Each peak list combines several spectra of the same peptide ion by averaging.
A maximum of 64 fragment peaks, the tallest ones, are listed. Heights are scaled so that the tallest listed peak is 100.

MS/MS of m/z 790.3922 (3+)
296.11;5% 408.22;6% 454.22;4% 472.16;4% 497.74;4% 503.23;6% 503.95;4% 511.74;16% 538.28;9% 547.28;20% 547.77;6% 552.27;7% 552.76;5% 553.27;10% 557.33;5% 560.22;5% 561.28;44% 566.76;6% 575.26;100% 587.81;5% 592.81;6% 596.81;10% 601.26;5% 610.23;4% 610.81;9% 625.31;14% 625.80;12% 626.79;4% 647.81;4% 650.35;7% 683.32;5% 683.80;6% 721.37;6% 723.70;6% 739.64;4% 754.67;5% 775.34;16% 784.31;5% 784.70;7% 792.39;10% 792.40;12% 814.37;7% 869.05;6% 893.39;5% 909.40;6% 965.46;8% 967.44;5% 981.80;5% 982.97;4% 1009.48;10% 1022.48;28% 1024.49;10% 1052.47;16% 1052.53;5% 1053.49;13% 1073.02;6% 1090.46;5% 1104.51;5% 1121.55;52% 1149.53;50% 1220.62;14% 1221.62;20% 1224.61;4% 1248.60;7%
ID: VLTVHGANDDVVPSEDALEFNK (90%)
Mods: none; Chemical formula: C103H161N27O37; Calculated monoisotopic mass: 2368.1547 Da; Intensity explained: 60%; Backbone bonds with an ion: 10 of 21
Annotation: 408.22: y3; 650.35: y5; 721.37: y6; 965.46: y8; 1052.47: y9; 1149.53: y10; 575.26: y10 2+; 1248.60: y11; 792.40: b8; 454.22: b9 2+; 1022.48: b10; 511.74: b10 2+; 1121.55: b11; 561.28: b11 2+; 1220.62: b12; 610.81: b12 2+; 566.76: y10-NH3 2+; 503.23: b10-NH3 2+; 1104.51: b11-NH3; 552.27: b11-H2O 2+; 552.76: b11-NH3 2+; 784.70: precursor-NH3 3+; 1221.62: b12 M+1

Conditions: Biological source: Zea mays. MS/MS fragmentation: CID.